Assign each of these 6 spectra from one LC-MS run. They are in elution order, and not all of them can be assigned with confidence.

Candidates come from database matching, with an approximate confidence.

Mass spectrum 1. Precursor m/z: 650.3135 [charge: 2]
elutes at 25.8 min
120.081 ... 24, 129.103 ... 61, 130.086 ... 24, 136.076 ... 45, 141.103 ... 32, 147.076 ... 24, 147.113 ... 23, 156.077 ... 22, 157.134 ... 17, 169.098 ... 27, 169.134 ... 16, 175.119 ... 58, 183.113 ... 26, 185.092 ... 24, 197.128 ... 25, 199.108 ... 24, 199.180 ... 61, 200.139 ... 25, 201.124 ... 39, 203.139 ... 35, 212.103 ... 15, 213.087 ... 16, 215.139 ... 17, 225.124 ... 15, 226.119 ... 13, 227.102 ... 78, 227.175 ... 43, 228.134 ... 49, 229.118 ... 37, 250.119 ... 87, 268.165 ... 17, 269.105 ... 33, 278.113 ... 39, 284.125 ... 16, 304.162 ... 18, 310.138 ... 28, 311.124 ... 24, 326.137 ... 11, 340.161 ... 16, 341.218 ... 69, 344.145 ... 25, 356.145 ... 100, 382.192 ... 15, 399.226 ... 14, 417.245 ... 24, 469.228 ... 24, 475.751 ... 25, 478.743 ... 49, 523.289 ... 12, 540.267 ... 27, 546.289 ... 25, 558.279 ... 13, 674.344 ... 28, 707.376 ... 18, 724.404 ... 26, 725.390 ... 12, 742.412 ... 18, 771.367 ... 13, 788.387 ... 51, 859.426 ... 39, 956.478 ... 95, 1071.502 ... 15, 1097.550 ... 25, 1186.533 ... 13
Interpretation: LDDPANQEIER
Confidence: 0.99
Mass error: +1.7 ppm
Bond coverage: 10 of 10
Assigned peaks: 175.119 is y1, 201.124 is a2, 229.118 is b2, 284.125 is int. DPA, 304.162 is y2, 326.137 is b3-H2O, 344.145 is b3, 417.245 is y3, 478.743 is y8++, 546.289 is y4, 674.344 is y5, 771.367 is y6-NH3, 788.387 is y6, 859.426 is y7, 956.478 is y8, 1071.502 is y9, 1186.533 is y10

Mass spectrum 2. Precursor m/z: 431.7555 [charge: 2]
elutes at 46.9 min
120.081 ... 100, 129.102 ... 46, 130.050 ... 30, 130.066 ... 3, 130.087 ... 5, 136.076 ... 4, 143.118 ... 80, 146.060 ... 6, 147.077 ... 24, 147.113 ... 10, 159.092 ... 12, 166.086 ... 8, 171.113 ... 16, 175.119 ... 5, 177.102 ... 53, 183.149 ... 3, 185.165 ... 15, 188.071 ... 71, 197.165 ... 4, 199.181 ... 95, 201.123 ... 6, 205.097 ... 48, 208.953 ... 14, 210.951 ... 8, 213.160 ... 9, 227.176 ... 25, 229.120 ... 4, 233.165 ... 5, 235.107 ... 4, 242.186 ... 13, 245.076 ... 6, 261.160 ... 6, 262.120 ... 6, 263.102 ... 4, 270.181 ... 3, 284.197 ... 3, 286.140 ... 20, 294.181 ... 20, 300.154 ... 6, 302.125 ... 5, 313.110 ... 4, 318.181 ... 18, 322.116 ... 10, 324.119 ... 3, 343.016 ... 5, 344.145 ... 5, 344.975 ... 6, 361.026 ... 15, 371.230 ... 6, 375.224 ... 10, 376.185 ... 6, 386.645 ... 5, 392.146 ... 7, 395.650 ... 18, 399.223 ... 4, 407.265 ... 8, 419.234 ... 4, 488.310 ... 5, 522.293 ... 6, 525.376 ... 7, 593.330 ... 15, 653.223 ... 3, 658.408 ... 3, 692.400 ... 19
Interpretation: GIVADLFK
Confidence: 0.90
Mass error: +0.5 ppm
Bond coverage: 6 of 7
Assigned peaks: 120.081 is F immonium, 129.102 is y1-H2O, 130.087 is y1-NH3, 143.118 is a2, 147.113 is y1, 171.113 is b2, 242.186 is a3, 270.181 is b3, 284.197 is int. IVA, 286.140 is int. VAD, 294.181 is y2, 300.154 is int. ADL, 376.185 is int. DLF, 399.223 is int. IVAD, 407.265 is y3, 522.293 is y4, 593.330 is y5, 692.400 is y6

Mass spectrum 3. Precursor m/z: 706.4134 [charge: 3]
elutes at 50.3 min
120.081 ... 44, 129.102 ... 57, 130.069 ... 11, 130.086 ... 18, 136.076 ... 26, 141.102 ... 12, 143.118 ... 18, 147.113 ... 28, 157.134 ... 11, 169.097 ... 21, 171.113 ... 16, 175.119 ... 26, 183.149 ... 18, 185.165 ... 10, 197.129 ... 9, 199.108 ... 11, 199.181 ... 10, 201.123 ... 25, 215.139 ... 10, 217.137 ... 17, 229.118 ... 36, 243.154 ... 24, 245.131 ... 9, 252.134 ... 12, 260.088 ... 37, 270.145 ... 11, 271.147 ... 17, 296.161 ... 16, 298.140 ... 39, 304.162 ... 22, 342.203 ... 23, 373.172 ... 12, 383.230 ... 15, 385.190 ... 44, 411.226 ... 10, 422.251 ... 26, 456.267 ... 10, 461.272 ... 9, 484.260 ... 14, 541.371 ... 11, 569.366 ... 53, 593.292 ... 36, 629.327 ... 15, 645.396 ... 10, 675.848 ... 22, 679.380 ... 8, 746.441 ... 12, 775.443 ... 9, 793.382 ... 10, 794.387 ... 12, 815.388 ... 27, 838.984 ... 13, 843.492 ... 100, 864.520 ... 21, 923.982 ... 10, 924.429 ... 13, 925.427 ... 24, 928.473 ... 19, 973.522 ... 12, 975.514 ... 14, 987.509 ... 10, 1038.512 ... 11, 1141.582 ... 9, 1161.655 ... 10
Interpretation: KVELVPPTPAEIPTAIQSVK
Confidence: 0.90
Mass error: +1.9 ppm
Bond coverage: 8 of 19
Assigned peaks: 129.102 is y1-H2O, 130.086 is y1-NH3, 147.113 is y1, 252.134 is int. TPA-H2O, 270.145 is int. TPA, 296.161 is int. PPT, 298.140 is int. PAE, 342.203 is int. VEL, 383.230 is int. IPTA, 411.226 is int. PAEI, 422.251 is y8++, 461.272 is y4, 541.371 is a5, 569.366 is b5, 593.292 is int. PPTPAE, 645.396 is y6, 746.441 is y7, 843.492 is y8, 864.520 is b8, 1161.655 is b11

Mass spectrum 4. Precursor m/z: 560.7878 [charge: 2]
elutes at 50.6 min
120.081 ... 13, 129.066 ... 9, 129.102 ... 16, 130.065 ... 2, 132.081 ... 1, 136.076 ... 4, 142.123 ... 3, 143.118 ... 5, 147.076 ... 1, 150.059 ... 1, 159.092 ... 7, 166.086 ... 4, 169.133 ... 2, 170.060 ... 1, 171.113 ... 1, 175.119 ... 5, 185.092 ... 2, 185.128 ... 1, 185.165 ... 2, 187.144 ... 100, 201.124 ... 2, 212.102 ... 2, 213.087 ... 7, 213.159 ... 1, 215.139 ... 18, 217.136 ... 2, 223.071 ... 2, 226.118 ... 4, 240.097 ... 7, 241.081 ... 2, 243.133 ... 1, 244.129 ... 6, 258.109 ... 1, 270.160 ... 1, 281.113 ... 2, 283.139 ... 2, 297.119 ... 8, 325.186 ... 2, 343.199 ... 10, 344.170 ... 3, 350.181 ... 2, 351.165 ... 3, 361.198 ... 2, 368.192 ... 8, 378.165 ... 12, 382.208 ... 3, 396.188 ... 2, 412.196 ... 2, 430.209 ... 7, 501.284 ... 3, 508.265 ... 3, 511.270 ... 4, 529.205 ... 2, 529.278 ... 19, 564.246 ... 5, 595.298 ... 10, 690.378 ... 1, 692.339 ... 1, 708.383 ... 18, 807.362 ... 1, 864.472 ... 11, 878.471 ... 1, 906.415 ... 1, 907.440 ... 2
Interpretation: TLVDKWPDF
Confidence: 0.95
Mass error: +0.9 ppm
Bond coverage: 7 of 8
Assigned peaks: 120.081 is F immonium, 159.092 is W immonium, 166.086 is y1, 185.092 is int. PD-CO, 185.165 is int. LV-CO, 187.144 is a2, 213.087 is int. PD, 213.159 is int. LV, 215.139 is b2, 244.129 is int. DK, 270.160 is b5-H2O++, 281.113 is y2, 343.199 is int. VDK, 378.165 is y3, 430.209 is int. DKW, 529.278 is int. VDKW, 564.246 is y4, 692.339 is y5, 807.362 is y6

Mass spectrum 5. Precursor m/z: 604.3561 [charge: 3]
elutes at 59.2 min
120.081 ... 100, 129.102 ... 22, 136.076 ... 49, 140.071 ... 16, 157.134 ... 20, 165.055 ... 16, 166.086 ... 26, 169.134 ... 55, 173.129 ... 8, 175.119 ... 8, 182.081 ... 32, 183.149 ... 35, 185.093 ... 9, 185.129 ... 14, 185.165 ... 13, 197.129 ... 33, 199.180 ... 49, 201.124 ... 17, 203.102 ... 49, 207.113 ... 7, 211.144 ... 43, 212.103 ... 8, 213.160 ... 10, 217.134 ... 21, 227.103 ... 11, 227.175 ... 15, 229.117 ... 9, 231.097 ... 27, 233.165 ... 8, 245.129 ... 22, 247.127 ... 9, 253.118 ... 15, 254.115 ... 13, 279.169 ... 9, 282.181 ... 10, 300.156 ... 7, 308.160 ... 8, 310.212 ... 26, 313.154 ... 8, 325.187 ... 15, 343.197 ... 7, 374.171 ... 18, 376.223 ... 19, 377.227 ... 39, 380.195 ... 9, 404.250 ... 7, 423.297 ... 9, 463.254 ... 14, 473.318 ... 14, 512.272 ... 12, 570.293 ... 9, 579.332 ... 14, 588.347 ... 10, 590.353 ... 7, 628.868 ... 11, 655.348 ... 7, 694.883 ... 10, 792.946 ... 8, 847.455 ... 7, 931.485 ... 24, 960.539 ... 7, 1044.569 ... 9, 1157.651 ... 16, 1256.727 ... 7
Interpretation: IIPVLSDILQESVKEK
Confidence: 0.80
Runners-up: another sequence or form 0.20
Assigned peaks: 129.102 is y1-H2O, 199.180 is a2, 227.175 is b2, 404.250 is y3, 423.297 is b4, 590.353 is y5, 694.883 is y12++, 792.946 is y14++, 847.455 is y7, 960.539 is y8

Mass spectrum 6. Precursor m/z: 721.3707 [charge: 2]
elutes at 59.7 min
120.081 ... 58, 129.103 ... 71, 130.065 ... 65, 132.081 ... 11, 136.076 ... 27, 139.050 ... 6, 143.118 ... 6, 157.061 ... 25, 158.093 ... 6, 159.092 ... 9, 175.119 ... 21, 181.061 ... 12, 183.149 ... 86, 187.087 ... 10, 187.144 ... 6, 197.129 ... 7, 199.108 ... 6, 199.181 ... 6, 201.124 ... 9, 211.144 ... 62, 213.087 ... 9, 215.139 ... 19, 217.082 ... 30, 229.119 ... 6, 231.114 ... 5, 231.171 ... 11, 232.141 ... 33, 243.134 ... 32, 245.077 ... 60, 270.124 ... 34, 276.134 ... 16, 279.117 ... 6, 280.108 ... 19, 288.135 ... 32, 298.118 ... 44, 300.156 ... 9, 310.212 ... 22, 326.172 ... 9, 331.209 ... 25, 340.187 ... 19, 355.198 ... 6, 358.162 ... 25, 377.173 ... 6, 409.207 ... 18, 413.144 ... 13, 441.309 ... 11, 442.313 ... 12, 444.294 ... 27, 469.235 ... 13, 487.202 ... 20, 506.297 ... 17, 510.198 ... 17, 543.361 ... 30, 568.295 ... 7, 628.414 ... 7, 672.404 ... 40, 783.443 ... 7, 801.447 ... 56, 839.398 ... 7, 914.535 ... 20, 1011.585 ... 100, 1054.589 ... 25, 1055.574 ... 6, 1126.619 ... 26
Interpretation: EWDPLEEVIVGR
Confidence: 0.99
Mass error: +1.4 ppm
Bond coverage: 10 of 11
Assigned peaks: 158.093 is y1-NH3, 159.092 is W immonium, 175.119 is y1, 232.141 is y2, 288.135 is a2, 298.118 is b2-H2O, 326.172 is int. DPL, 331.209 is y3, 340.187 is int. PLE, 358.162 is int. EEV, 413.144 is b3-H2O, 444.294 is y4, 506.297 is y9++, 510.198 is b4-H2O, 543.361 is y5, 568.295 is int. PLEEV, 672.404 is y6, 783.443 is y7-H2O, 801.447 is y7, 914.535 is y8, 1011.585 is y9, 1126.619 is y10

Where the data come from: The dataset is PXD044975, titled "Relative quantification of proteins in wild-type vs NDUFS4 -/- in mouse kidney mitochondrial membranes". The sample was obtained from Mus musculus. Enzymatic digestion was performed using trypsin. Note that the data were acquired on Q Exactive HF with HCD fragmentation.